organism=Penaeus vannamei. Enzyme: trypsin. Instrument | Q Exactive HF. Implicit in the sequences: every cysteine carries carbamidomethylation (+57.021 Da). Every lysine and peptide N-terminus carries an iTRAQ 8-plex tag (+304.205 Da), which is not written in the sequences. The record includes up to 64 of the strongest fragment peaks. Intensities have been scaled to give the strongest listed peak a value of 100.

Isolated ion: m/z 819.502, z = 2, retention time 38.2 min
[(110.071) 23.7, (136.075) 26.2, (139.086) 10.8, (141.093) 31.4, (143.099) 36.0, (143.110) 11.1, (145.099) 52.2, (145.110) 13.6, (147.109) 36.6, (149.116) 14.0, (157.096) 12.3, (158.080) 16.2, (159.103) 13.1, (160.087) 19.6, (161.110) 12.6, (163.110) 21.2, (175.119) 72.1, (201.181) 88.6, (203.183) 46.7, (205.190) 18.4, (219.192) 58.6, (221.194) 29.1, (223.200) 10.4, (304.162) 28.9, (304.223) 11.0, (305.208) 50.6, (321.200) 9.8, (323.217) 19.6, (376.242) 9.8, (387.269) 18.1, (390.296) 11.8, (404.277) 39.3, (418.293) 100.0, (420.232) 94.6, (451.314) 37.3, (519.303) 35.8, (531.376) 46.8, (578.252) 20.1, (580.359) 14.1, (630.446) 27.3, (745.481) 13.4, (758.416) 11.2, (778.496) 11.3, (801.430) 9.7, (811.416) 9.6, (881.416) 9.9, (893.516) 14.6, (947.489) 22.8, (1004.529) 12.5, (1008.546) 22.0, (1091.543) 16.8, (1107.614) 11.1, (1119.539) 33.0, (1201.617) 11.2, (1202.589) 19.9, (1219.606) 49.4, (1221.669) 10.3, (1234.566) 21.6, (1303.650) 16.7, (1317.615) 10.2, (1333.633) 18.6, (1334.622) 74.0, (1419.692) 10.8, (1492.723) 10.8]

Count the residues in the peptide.
Number of residues: 9.

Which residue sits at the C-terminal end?
The residue is lysine (K).

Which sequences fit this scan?
IIVN[Deamidated]DVVEK
Chance of being right: 0.99
Other candidates: none

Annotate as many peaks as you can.
a1 (390.296); b1 (418.293); y1 (451.314); b2 (531.376); y2 (580.359); b3 (630.446); b4 (745.481); y4 (778.496); y5 (893.516); y6 (1008.546); y7 (1107.614)

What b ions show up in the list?
b1, b2, b3 and b4.